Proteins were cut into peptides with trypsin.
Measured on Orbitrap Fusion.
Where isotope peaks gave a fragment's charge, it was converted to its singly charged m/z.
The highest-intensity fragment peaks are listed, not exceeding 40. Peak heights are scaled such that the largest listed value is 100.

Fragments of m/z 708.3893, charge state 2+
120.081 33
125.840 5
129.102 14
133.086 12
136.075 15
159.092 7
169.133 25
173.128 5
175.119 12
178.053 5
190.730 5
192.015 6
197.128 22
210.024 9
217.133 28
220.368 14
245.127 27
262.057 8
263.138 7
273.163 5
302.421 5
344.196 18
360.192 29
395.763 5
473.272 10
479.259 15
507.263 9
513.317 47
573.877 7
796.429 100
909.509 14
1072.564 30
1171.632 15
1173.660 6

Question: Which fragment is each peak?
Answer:
m/z 175.119: y1
m/z 513.317: y4
m/z 796.429: y7
m/z 909.509: y8
m/z 1072.564: y9
m/z 1171.632: y10
m/z 245.127: b2
m/z 344.196: b3
m/z 507.263: b4
m/z 217.133: a2
m/z 169.133: internal PV-CO
m/z 197.128: internal PV
m/z 263.138: internal VY
m/z 360.192: internal PVY
m/z 473.272: internal PVYL
m/z 120.081: immonium F
m/z 136.075: immonium Y

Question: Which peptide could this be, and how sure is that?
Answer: FPVYLPADLPQR
Certainty: 0.99

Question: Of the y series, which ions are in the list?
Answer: y1, y4, y7, y8, y9 and y10.

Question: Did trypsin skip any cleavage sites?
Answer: None present.